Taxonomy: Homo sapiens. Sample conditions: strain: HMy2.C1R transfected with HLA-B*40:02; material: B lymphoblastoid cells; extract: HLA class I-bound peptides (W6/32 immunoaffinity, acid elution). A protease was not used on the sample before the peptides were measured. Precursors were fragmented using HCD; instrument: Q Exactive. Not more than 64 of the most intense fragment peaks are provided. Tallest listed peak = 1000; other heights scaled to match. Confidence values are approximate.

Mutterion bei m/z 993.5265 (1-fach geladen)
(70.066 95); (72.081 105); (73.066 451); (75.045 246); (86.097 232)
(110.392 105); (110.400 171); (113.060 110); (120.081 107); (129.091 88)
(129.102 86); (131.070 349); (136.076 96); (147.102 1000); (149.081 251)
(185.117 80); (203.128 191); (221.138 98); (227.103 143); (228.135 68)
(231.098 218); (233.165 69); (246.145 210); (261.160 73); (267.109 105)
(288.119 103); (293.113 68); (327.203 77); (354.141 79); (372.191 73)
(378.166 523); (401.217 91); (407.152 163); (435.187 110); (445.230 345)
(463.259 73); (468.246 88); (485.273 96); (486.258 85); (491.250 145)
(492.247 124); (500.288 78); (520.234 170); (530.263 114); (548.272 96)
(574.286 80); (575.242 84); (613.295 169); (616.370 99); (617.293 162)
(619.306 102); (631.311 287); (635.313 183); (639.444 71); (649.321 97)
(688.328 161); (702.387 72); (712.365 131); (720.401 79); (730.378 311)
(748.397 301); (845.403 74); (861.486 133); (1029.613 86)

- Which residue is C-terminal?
  The residue is leucine or isoleucine (L/I).

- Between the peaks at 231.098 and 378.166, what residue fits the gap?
  A residue mass of 147.068, that of phenylalanine (F), matches the observed gap of 147.068.

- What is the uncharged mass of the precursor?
  992.519 Da. Working: subtract the proton mass 1.00728 from the m/z, then multiply by 1.

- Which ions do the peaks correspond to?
  y2 +NI (246.145), y6 (616.370), b2 +TE (231.098), b3 +F (378.166), b4 +I (491.250), b5 +G (548.272), b6 +T (649.321), y2-H2O (228.135), y3-H2O (327.203), y5-H2O (485.273), y5-NH3 (486.258), b5-H2O (530.263), b6-H2O (631.311), b7-H2O (730.378), b8-NH3 (845.403), a4 (463.259), imm. V (72.081), imm. L/I (86.097), imm. F (120.081)

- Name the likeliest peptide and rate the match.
  TEFIGTVNI
Match confidence: 99%
Could also be: n/a

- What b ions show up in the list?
  b2, b3, b4, b5 and b6.

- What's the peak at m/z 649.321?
  The ion at m/z 649.321 is b6, corresponding to the first 6 residues (TEFIGT), charge 1+.

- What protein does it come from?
  Lipopolysaccharide-responsive and beige-like anchor protein (LRBA, P50851), residues 596 to 604.